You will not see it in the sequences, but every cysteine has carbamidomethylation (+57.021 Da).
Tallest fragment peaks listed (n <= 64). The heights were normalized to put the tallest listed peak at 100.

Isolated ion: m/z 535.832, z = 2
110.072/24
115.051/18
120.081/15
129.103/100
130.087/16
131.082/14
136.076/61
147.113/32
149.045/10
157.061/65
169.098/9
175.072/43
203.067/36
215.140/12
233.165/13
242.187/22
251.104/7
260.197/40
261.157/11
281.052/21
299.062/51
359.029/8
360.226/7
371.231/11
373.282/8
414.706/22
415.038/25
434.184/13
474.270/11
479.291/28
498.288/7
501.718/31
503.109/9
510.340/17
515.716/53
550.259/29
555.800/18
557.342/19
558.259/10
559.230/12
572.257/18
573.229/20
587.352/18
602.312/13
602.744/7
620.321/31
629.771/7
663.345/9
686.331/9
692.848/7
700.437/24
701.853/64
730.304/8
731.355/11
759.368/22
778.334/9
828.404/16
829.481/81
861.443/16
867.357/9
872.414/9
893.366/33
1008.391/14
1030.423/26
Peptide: LKEIINVGGK
Reliability: confident, 99%
Mods: none; Molecular formula: C48H87N13O14; Monoisotopic mass: 1069.6495 Da; Backbone bonds with an ion: 8 of 9; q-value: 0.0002; Precursor neutral mass: 1069.649 Da
Peak identities:
110.072/24 <?>
115.051/18 <?>
120.081/15 <?>
129.103/100 <y1-H2O>
130.087/16 <y1-NH3>
131.082/14 <?>
136.076/61 <?>
147.113/32 <y1>
149.045/10 <?>
157.061/65 <?>
169.098/9 <?>
175.072/43 <?>
203.067/36 <?>
215.140/12 <?>
233.165/13 <?>
242.187/22 <b2>
251.104/7 <?>
260.197/40 <?>
261.157/11 <y3>
281.052/21 <?>
299.062/51 <?>
359.029/8 <?>
360.226/7 <y4>
371.231/11 <b3>
373.282/8 <?>
414.706/22 <?>
415.038/25 <?>
434.184/13 <?>
474.270/11 <y5>
479.291/28 <y9++>
498.288/7 <?>
501.718/31 <?>
503.109/9 <?>
510.340/17 <?>
515.716/53 <?>
550.259/29 <?>
555.800/18 <?>
557.342/19 <?>
558.259/10 <?>
559.230/12 <?>
572.257/18 <?>
573.229/20 <?>
587.352/18 <y6>
602.312/13 <?>
602.744/7 <?>
620.321/31 <?>
629.771/7 <?>
663.345/9 <?>
686.331/9 <?>
692.848/7 <?>
700.437/24 <y7>
701.853/64 <?>
730.304/8 <?>
731.355/11 <?>
759.368/22 <?>
778.334/9 <?>
828.404/16 <?>
829.481/81 <y8>
861.443/16 <?>
867.357/9 <?>
872.414/9 <?>
893.366/33 <?>
1008.391/14 <?>
1030.423/26 <?>

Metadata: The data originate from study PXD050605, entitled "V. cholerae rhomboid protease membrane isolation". Species: Vibrio cholerae O1 biovar El Tor str. N16961. Cells lysed by French Press, membranes pelleted by ultracentrifugation, SDS-PAGE gel cut into 10 bands, in-gel trypsin digestion, nanoLC-MS/MS on Orbitrap Fusion Lumos, data-dependent acquisition. The sample: strain: N16961; material: membrane fraction; fraction: gel band 10. enzyme=trypsin. The instrument was Orbitrap Fusion Lumos.